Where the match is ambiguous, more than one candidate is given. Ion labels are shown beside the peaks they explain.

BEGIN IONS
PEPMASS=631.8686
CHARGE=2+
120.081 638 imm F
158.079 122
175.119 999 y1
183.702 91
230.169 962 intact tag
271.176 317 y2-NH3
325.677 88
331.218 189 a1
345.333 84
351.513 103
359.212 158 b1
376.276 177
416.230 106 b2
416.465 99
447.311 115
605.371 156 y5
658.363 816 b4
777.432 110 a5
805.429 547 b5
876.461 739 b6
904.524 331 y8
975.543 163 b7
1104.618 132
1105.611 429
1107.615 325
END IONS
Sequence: (+229.16)-EGLEFAVIR (99%)
Elemental formula: C55[13C]4H96N13[15N]O16
Mass error: -0.5 ppm
Matched intensity: 78%
Cleavages seen: 7 of 8
Source protein: Pseudouridylate synthase 1 homolog (PUS1, Q9Y606)
Position in protein: 275-283

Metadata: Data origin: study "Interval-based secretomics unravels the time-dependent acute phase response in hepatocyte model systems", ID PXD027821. The analysed material came from Homo sapiens. Conditions of this sample: material: secretome (cell culture supernatant). Digestion protease: trypsin. The instrument was Q Exactive.